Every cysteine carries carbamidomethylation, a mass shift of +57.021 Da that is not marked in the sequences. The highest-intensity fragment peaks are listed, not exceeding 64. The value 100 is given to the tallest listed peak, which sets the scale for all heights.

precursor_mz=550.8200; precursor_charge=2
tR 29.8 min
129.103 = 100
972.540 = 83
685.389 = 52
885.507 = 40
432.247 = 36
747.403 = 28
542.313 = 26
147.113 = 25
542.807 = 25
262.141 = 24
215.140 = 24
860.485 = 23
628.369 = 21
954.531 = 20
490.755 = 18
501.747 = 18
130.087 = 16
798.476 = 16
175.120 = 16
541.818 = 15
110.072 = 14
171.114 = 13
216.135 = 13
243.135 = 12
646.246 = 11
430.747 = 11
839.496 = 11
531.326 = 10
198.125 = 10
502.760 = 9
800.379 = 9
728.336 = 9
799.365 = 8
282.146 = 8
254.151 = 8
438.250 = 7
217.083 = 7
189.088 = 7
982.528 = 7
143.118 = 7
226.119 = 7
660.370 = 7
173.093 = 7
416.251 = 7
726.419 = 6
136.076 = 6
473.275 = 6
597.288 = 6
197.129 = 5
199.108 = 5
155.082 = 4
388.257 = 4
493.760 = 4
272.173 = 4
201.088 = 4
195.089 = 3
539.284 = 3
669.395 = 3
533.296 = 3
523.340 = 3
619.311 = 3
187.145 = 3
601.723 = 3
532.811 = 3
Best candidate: KSSLGPVGLDK (prob. 99%)
PTMs: none | Precursor error: +1.6 ppm | Explained intensity: 62% | Bonds covered: 9 of 10 | Protein: T-complex protein 1 subunit alpha (TCP1, P17987) | Position in protein: 33-43 | Residues whose order the peaks leave open: P6-V7
Peak assignments: 129.103 y1-H2O; 130.087 y1-NH3; 143.118 int. LG-CO; 147.113 y1; 155.082 int. GP; 171.114 int. LG; 197.129 int. PV; 198.125 b2-H2O; 199.108 b2-NH3; 216.135 b2; 254.151 int. GPV; 262.141 y2; 388.257 a4; 416.251 b4; 432.247 y4; 473.275 b5; 541.818 parent-H2O++; 542.313 parent-NH3++; 628.369 y6; 669.395 b7; 685.389 y7; 726.419 b8; 798.476 y8; 839.496 b9; 885.507 y9; 954.531 b10; 972.540 y10

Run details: In terms of species, the sample is from Homo sapiens. Fragmentation mode: HCD.